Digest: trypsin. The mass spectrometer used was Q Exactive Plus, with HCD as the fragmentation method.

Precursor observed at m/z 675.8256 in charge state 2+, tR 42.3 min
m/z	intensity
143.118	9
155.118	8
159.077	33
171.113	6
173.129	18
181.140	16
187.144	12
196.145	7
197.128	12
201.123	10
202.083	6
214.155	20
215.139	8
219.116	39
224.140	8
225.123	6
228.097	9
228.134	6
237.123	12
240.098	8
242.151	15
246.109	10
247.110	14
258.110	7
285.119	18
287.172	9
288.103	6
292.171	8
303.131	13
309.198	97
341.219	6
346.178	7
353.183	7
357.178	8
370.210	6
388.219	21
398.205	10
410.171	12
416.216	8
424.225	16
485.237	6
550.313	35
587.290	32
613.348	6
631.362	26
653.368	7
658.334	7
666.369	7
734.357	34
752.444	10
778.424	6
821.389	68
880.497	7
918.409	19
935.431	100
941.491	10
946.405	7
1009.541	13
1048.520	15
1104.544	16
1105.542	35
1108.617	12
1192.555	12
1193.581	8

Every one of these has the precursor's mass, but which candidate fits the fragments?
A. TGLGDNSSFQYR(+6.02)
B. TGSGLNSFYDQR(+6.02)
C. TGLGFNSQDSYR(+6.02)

Choose B, TGSGLNSFYDQR(+6.02).

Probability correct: 99%
Assignments:
143.118,internal GL-CO
159.077,b_2
171.113,internal GL
181.140,y_1
202.083,internal NS
228.097,b_3-H2O
228.134,internal LN
246.109,b_3
285.119,b_4-H2O
292.171,y_2-NH3
303.131,b_4
309.198,y_2
388.219,a_5
398.205,b_5-H2O
416.216,b_5
424.225,y_3
587.290,y_4
734.357,y_5
821.389,y_6
918.409,y_7-NH3
935.431,y_7
1048.520,y_8
1105.542,y_9